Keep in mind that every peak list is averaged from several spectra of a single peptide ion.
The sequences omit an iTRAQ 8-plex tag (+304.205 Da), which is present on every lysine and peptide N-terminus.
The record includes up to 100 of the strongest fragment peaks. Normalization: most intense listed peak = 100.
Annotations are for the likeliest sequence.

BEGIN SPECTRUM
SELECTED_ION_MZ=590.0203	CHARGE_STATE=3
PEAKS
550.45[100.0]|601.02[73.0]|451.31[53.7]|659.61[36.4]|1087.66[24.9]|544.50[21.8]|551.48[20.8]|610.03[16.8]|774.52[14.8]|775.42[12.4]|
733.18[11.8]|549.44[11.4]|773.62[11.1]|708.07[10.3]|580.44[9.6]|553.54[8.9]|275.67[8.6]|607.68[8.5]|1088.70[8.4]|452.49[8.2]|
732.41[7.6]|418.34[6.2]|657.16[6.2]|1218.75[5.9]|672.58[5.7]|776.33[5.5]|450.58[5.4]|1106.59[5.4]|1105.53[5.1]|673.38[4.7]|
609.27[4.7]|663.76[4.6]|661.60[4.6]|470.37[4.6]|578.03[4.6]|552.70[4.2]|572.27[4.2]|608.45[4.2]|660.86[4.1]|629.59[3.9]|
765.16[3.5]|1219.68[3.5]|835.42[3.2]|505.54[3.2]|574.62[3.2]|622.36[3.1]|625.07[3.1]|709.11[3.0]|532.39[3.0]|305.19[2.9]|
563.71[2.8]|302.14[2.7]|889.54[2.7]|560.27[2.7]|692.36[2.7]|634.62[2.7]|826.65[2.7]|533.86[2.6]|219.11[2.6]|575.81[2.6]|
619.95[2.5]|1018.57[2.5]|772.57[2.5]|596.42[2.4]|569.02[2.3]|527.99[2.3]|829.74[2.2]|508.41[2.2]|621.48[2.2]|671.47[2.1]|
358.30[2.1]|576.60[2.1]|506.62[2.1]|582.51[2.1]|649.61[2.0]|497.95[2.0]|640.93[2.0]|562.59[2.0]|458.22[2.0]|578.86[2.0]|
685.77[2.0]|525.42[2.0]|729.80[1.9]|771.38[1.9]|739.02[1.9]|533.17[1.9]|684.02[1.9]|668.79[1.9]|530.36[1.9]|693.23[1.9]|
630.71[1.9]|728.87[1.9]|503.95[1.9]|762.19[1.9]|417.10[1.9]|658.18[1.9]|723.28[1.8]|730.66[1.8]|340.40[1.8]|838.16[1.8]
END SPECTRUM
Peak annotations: y(2)^2 at 275.67, b(1) at 418.34, y(1) at 451.31, y(1)+i at 452.49, y(6)^2 at 497.95, y(2)-18 at 532.39, b(7)-18^2 at 544.50, y(2) at 550.45, y(2)+i at 551.48, b(7)^2 at 553.54, b(8)-18^2 at 601.02, b(8)^2 at 610.03, b(9)^2 at 659.61, b(4) at 774.52, b(5) at 889.54, b(6) at 1018.57, b(7)-18 at 1087.66, b(7)-18+i at 1088.70, b(7) at 1105.53, b(8) at 1218.75, b(8)+i at 1219.68
Proposed peptide: LGWIDESIVK - very strong, 99%
Modifications: only the fixed ones; Elemental formula: C68[13C]14H134N18[15N]2O22; Share of listed intensity explained: 60%; Backbone bonds with an ion: 7 of 9; Taxon: Arabidopsis thaliana; Order not fixed by the main ion series: G2-I4

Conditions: The sample was sourced from Arabidopsis thaliana. Fragmentation type: CID. Fragment masses are of low resolution, good to about 0.5 m/z.